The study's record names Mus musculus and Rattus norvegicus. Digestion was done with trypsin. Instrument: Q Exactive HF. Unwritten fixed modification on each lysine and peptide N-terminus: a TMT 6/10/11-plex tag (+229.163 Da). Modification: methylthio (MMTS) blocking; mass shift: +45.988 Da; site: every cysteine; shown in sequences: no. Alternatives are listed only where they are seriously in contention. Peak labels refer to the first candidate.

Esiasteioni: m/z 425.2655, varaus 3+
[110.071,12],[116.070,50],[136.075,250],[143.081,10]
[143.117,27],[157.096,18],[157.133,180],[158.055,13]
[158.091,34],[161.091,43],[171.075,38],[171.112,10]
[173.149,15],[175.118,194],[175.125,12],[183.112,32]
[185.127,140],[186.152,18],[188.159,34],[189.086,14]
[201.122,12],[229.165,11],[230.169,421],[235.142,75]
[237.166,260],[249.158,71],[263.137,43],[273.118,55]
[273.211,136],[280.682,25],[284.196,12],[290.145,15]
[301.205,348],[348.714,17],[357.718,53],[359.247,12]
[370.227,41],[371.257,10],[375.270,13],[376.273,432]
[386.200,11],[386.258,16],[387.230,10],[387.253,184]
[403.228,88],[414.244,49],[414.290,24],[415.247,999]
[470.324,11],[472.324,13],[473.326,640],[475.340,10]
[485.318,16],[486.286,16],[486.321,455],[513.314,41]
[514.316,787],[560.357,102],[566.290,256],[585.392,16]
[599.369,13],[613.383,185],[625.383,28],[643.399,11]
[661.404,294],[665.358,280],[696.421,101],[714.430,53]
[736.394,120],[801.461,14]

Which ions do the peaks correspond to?
int. TS-CO at 161.091, int. TS-H2O at 171.075, int. VT-H2O at 183.112, int. TS at 189.086, int. VT at 201.122, whole tag at 230.169, y2^2+ at 237.166, a1 at 273.211, y3^2+ at 280.682, b1 at 301.205, y1-NH3 at 359.247, y1 at 376.273, a2 at 387.253, b2 at 415.247, y2 at 473.326, a3 at 486.321, b3 at 514.316, y3 at 560.357, a4 at 585.392, b4 at 613.383, y4-H2O at 643.399, y4 at 661.404, b5-H2O at 696.421, b5 at 714.430, b6 at 801.461

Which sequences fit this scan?
ANVVTSPK (confidence 0.99)

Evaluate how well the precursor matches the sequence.
The theoretical value, m/z 425.2675, yields a relative error of -4.8 ppm.